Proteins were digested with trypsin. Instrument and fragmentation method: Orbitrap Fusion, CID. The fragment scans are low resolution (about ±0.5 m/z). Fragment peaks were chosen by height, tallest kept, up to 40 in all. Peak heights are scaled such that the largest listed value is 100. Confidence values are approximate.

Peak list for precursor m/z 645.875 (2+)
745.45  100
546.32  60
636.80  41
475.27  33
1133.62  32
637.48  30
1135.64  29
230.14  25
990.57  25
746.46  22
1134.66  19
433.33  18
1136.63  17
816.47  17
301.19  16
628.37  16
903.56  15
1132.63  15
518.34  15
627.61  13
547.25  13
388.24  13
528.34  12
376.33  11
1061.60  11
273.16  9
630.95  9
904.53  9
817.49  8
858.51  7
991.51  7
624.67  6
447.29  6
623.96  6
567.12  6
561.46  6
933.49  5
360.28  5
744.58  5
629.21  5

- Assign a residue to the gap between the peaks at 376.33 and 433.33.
  Difference 57.00, in line with glycine (G) (residue mass 57.02).

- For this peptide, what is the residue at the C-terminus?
  It is lysine (K).

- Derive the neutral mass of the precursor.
  1289.735 Da, which is the difference m/z − 1.00728 multiplied by 2.

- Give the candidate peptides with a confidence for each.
  (tmt)-ASSAPSQGK(tmt) - confident

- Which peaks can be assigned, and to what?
  * 273.16 = a1
* 301.19 = b1
* 360.28 = a2
* 376.33 = y1
* 388.24 = b2
* 433.33 = y2
* 447.29 = a3
* 475.27 = b3
* 518.34 = a4
* 528.34 = b4-H2O
* 546.32 = b4
* 547.25 = b4+i
* 561.46 = y3
* 636.80 = p-H2O(2+)
* 745.45 = y5
* 746.46 = y5+i
* 816.47 = y6
* 817.49 = y6+i
* 858.51 = b7
* 903.56 = y7
* 904.53 = y7+i
* 990.57 = y8
* 991.51 = y8+i